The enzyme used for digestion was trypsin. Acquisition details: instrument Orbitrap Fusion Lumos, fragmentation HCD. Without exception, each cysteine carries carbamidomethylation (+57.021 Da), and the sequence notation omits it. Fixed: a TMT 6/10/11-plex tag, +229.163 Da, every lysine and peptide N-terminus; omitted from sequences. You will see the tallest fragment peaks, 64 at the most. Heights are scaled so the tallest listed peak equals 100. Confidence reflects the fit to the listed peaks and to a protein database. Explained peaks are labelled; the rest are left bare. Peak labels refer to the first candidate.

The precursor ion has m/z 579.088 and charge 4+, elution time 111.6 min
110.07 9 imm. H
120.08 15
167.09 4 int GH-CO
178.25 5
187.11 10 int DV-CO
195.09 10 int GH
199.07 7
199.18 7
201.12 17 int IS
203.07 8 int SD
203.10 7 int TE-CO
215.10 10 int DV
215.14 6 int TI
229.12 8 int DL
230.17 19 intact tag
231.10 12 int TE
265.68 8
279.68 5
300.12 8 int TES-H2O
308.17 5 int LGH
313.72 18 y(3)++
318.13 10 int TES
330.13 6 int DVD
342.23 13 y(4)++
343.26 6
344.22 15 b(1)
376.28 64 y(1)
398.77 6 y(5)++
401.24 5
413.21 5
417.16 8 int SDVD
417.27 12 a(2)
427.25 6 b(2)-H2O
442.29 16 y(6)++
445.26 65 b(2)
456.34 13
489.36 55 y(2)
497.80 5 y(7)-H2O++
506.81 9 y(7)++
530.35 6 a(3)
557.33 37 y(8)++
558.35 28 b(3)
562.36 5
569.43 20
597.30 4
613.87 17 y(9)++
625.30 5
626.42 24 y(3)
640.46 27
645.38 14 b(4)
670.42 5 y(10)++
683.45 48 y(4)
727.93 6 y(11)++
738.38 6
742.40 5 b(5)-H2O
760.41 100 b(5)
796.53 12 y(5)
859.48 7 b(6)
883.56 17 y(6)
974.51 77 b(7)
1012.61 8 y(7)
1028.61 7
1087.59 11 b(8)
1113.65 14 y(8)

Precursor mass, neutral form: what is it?
Applying (m/z − 1.00728) × 4 yields 2312.323 Da.

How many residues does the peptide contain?
17 residues.

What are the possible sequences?
NTISDVDLITESLGHIK, 99%

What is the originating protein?
Methyl-accepting chemotaxis sensory transducer (Dhaf_2177, B8FSK0), residues 278 to 294.

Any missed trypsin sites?
The peptide contains none.

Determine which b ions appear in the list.
b1, b2, b3, b4, b5, b6, b7 and b8.

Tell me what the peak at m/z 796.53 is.
At m/z 796.53 the ion is y(5), which denotes the last 5 residues (LGHIK), charge 1+.